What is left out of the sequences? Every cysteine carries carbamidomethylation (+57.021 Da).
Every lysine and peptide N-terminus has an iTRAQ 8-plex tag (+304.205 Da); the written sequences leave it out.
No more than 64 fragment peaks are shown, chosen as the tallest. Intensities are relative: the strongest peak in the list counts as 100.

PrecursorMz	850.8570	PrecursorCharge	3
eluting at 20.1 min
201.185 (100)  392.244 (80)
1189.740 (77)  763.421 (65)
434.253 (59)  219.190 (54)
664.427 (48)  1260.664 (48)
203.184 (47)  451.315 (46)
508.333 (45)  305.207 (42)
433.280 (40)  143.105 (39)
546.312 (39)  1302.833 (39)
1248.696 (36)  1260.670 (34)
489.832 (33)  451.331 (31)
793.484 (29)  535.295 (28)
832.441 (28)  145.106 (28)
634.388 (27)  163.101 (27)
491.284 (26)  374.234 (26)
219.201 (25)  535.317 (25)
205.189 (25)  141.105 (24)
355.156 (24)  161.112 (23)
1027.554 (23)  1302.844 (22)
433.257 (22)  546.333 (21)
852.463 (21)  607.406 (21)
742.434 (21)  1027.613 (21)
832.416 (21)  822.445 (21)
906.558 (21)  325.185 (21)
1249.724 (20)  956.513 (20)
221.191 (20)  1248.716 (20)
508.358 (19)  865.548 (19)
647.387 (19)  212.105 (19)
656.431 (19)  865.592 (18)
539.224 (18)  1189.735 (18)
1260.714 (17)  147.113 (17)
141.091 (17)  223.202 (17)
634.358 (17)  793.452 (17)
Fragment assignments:
mz,ion
451.315,y_1 +K
508.333,y_2 +G
607.406,y_3 +V
664.427,y_4 +G
793.484,y_5 +E
906.558,y_6 +I
1248.716,y_10
489.832,b_3(2+) +QKL
1189.740,b_5 +PN
1302.833,b_6 +L
1249.724,y_10 13C
Rank 1: QKLPNLPGTSIEGVGK
Probability correct: 99%
Error: +7.2 ppm | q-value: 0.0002 | Measured neutral mass: 2549.549 Da | Stretches of unproven order: Q1-L3, P4-N5, P7-S10

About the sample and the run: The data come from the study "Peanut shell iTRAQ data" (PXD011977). The sample analysed here came from Arachis hypogaea. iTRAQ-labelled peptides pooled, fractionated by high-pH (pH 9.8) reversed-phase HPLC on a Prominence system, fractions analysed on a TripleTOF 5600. Sample conditions: run type: fraction series; material: shell; extract: high-pH reversed-phase peptide fraction; itraq channels: mixed treatment conditions. Proteins were proteolysed with trypsin. Data acquired on TripleTOF 5600.